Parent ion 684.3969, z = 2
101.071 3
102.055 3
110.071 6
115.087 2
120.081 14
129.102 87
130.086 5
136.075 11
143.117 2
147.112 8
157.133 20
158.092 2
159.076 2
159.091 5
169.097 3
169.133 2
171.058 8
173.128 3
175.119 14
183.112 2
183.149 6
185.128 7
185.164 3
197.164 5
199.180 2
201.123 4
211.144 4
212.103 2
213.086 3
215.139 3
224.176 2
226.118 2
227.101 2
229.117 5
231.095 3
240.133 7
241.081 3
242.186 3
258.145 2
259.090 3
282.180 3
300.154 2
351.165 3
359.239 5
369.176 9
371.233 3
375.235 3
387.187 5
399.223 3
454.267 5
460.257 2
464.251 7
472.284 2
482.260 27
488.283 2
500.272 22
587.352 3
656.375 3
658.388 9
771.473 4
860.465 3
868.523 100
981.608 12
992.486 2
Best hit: EEKLPIAVEALR, probability 99%
Molecular formula: C61H106N16O19; Calculated mass: 1366.7820 Da; Precursor mass error: -2.0 ppm; Share of listed intensity explained: 56%; Observed mass: 1366.779 Da
Annotated peaks: [(102.06, "a1"), (157.13, "internal IA-CO"), (158.09, "y1-NH3"), (175.12, "y1"), (183.15, "internal LP-CO"), (185.13, "internal IA"), (201.12, "internal VE-CO"), (211.14, "internal LP"), (229.12, "internal VE"), (231.10, "a2"), (240.13, "internal EK-H2O"), (241.08, "b2-H2O"), (242.19, "internal KL"), (258.15, "internal EK"), (259.09, "b2"), (282.18, "internal PIA"), (300.15, "internal AVE"), (359.24, "y3"), (369.18, "b3-H2O"), (387.19, "b3"), (482.26, "b4-H2O"), (488.28, "y4"), (500.27, "b4"), (587.35, "y5"), (658.39, "y6"), (771.47, "y7"), (868.52, "y8"), (981.61, "y9")]

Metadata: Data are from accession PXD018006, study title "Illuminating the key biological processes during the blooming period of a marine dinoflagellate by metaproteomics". The sample was taken from Prorocentrum donghaiense. Conditions of this sample: material: cells (field phytoplankton); setting: coastal sea, dinoflagellate bloom area; extract: tryptic peptides, high-pH reversed-phase fraction. Proteolysis was carried out with trypsin. Fragmentation was carried out by HCD, with Q Exactive HF as the instrument.